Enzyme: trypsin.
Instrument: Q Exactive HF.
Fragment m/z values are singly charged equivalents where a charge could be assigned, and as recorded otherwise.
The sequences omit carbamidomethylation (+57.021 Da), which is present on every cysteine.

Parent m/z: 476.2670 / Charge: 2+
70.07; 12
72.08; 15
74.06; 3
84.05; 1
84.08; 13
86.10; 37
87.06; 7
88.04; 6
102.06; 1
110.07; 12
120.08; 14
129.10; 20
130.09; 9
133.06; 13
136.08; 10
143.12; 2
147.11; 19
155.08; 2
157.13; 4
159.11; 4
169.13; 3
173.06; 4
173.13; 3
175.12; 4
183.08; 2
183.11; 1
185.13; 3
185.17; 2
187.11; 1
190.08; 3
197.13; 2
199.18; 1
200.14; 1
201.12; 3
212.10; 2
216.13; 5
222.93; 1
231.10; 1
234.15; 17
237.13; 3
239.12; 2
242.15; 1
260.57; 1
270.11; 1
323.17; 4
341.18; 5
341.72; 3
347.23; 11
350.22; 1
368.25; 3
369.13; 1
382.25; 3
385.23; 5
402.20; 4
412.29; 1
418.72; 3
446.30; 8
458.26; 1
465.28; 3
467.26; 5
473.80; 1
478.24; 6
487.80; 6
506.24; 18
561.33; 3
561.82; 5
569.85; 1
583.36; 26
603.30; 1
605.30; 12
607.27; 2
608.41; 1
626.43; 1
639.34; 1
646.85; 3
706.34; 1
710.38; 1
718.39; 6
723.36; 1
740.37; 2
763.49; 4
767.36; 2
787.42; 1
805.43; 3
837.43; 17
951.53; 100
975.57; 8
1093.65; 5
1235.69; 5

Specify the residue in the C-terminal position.
That is lysine (K).

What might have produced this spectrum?
[-17.0265]-QASVHVLSK (very strong, 99%)

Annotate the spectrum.
147.11 = y1; 234.15 = y2; 347.23 = y3; 446.30 = y4; 583.36 = y5; 341.72 = y6++; 385.23 = y7++; 183.08 = b2; 270.11 = b3; 506.24 = b5; 605.30 = b6; 718.39 = b7; 805.43 = b8; 129.10 = y1-H2O; 130.09 = y1-NH3; 216.13 = y2-H2O; 787.42 = b8-H2O; 84.05 = a1; 155.08 = a2; 478.24 = a5; 467.26 = p-H2O++; 951.53 = p; 350.22 = HVL internal; 72.08 = immonium V; 84.08 = immonium K-NH3; 86.10 = immonium L/I; 110.07 = immonium H

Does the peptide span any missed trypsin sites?
Zero missed sites.

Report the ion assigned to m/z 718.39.
The ion b7 gives the peak at m/z 718.39; it corresponds to the first 7 residues (QASVHVL), charge 1+.

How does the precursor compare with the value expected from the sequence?
Calculated m/z 476.2665 implies an error of +1.0 ppm.